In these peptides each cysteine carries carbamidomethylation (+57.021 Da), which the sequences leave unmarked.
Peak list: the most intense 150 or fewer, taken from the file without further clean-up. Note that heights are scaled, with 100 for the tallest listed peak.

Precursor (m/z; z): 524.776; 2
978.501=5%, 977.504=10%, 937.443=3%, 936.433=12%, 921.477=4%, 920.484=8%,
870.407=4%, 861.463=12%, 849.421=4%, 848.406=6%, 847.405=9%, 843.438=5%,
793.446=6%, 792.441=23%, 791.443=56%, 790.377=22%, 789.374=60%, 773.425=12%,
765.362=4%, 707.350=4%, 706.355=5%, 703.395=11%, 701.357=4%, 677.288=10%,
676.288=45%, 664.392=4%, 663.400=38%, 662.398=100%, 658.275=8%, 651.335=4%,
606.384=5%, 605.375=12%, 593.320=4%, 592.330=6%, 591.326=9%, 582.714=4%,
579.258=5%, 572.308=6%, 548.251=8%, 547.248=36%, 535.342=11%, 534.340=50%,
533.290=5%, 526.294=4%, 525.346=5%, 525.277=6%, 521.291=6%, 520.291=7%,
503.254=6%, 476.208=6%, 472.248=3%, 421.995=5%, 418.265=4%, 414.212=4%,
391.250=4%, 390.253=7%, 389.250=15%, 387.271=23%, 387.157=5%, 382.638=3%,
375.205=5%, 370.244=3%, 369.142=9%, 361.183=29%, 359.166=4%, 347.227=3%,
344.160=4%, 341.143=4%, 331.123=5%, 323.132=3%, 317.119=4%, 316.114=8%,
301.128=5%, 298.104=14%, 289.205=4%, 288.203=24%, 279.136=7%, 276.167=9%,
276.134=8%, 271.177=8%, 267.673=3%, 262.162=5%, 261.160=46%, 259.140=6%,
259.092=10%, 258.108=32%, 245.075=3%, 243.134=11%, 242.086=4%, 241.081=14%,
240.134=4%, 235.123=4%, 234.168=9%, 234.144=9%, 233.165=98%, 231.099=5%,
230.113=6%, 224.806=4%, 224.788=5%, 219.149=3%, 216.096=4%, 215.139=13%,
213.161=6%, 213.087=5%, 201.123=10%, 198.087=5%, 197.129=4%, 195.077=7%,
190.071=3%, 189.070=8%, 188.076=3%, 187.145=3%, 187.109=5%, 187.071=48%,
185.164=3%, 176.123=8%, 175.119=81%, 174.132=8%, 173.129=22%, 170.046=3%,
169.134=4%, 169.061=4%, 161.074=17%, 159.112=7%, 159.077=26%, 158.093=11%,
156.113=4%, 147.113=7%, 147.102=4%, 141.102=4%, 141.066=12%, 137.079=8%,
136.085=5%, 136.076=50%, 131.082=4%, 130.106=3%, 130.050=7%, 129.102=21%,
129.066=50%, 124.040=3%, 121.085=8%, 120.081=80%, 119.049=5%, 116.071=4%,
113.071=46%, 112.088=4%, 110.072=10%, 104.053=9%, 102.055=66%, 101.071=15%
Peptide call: AGEEGAFVLR (confidence 99%)
PTMs: none
Elemental formula: C46H73N13O15
Calculated monoisotopic mass: 1047.5349 Da
Explained intensity: 41%
Cleavages seen: 9 of 9
From protein: Calpain catalytic domain-containing protein (CHLRE_10g448850v5, A0A2K3DB06)
Stretches of unproven order: none
Matched peaks: 175.119 y1, 288.203 y2, 387.271 y3, 534.340 y4, 605.375 y5, 662.398 y6, 791.443 y7, 920.484 y8, 977.504 y9, 129.066 b2, 258.108 b3, 158.093 y1-NH3, 271.177 y2-NH3, 370.244 y3-NH3, 773.425 y7-H2O, 369.142 b4-H2O, 101.071 a2, 230.113 a3, 276.134 int. GAF, 298.104 int. GEE-H2O, 316.114 int. GEE, 375.205 int. GAFV, 102.055 imm E, 112.088 imm R-NH3, 120.081 imm F, 121.085 imm F M+1, 176.123 y1 M+1, 289.205 y2 M+1, 317.119 int. GEE M+1, 535.342 y4 M+1, 606.384 y5 M+1, 663.400 y6 M+1, 792.441 y7 M+1, 793.446 y7 M+2, 978.501 y9 M+1
Probable second peptide in the scan: KISQDEYDAMITR (3+, m/z 523.93): 276.167 y2, 389.250 y3, 520.291 y4, 572.308 b5, 591.326 y5, 706.355 y6

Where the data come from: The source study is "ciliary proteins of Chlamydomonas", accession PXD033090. Sample species: Chlamydomonas reinhardtii. Recorded for this sample: strain: 21gr (CC-1690, mt+); genotype: wild type; material: cilia. Protease used: trypsin. Precursors were fragmented using HCD; instrument: Q Exactive HF.